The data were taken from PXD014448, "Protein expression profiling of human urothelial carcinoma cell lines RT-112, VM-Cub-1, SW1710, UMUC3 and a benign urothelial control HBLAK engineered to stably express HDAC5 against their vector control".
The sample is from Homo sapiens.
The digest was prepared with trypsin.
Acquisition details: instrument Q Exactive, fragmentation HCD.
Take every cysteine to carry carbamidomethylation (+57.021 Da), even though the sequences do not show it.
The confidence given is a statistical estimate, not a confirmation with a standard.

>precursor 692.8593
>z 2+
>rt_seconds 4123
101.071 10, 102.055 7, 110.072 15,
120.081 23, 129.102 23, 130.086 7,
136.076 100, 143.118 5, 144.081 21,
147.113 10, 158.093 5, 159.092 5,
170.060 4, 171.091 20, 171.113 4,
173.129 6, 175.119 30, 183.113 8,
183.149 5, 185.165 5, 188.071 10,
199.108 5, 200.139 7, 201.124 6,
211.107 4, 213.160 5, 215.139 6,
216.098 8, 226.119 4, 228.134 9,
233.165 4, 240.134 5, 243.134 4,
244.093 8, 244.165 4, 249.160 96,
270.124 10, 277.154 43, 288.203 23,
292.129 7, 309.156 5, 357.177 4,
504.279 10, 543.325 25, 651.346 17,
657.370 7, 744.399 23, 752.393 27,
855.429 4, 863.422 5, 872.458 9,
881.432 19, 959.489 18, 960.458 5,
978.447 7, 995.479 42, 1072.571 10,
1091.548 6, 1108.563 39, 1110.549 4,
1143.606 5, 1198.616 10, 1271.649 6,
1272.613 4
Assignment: LYLNETFSELR - 99%
Mods: none
Elemental formula: C63H97N15O20
Calculated mass: 1383.7034 Da
Error: +0.4 ppm
Intensity explained: 61%
Cleavages seen: 8 of 10
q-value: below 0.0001
Source protein: Multifunctional protein CAD (CAD, P27708)
Protein's organism: Homo sapiens
Precursor neutral mass: 1383.704 Da
Peak identities:
imm(E)	102.055
imm(F)	120.081
imm(Y)	136.076
y1-NH3	158.093
y1	175.119
LN-CO internal	200.139
EL-CO internal	215.139
NE-CO internal	216.098
LN internal	228.134
EL internal	243.134
NE internal	244.093
a2	249.160
b2	277.154
y2	288.203
LNE internal	357.177
b4	504.279
y5	651.346
y6	752.393
b7-H2O	863.422
b7	881.432
y8-NH3	978.447
y8	995.479
y9	1108.563